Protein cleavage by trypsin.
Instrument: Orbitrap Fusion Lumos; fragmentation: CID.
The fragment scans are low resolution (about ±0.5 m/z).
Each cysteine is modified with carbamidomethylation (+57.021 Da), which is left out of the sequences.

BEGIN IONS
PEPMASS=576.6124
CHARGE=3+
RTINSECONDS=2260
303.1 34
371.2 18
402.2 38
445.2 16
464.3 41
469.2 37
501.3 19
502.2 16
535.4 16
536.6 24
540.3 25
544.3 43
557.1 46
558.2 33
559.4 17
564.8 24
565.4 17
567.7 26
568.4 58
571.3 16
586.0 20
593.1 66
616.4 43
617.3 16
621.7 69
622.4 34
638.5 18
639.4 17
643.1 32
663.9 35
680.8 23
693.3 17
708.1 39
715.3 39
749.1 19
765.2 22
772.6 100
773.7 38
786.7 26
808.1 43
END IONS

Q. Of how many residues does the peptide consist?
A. 16 residues in total.

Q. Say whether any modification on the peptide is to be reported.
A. No modifications to list.

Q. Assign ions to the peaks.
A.
y3	303.1
y4	402.2
b4	445.2
y5	501.3
b5	544.3
b10++	557.1
y11++	593.1
y6	616.4
y6 13C	617.3
b12++	663.9
y13++	708.1
y7	715.3
b14++	749.1
y14++	772.6
y15++	808.1

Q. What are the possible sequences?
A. IAEMVGCHDVDVVAGR
ID confidence: firm, 99%

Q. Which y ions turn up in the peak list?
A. y3, y4, y5, y6, y7, y11, y13, y14 and y15.

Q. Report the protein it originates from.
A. Glycerol-3-phosphate dehydrogenase (L860_14495, A0A9X5LQY4), residues 213 to 228; number of other genes with the same peptide: 2.

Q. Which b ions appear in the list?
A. b4, b5, b10, b12 and b14.